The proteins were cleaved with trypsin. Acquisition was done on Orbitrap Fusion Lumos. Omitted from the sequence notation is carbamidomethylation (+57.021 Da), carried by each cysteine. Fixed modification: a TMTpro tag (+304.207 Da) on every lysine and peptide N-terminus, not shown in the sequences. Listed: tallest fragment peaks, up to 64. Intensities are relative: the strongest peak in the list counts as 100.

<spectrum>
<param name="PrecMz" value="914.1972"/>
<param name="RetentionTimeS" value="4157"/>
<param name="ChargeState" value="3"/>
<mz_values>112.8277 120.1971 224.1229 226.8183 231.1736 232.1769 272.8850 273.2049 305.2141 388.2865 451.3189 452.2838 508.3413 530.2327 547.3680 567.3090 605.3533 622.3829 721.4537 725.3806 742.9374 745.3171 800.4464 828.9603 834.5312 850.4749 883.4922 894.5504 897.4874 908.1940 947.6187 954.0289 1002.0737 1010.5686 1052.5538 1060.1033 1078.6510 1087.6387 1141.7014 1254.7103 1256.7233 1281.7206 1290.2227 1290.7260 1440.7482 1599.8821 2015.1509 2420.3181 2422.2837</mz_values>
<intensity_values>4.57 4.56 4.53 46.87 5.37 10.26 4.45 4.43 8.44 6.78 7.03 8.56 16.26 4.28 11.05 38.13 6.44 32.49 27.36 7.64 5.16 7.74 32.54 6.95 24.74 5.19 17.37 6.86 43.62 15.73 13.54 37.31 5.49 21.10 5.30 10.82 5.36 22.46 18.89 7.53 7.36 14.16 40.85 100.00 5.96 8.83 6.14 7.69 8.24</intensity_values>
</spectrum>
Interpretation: FDGTVEVKDGHLIVNGK [confident, 99%]
PTMs: only the fixed ones; Chemical formula: C105[13C]21H205N25[15N]6O35; Theoretical neutral mass: 2739.5741 Da; Matched intensity: 56%; Cleavages seen: 14 of 16; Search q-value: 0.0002; Precursor neutral mass: 2739.570 Da; Stretches of unproven order: G3-T4, V5-E6
Peak labels: 305.2141 [intact tag] | 451.3189 [y1] | 452.2838 [b1] | 508.3413 [y2] | 567.3090 [b2] | 605.3533 [y3-NH3] | 622.3829 [y3] | 721.4537 [y4] | 725.3806 [b4] | 742.9374 [b8(2+)] | 800.4464 [b9(2+)] | 828.9603 [b10(2+)] | 834.5312 [y5] | 894.5504 [y11(2+)] | 897.4874 [b11(2+)] | 908.1940 [parent-H2O(3+)] | 947.6187 [y6] | 954.0289 [b12(2+)] | 1010.5686 [b13(2+)] | 1052.5538 [b7] | 1060.1033 [b14(2+)] | 1087.6387 [y15(2+)] | 1141.7014 [y8] | 1256.7233 [y9] | 1599.8821 [b9]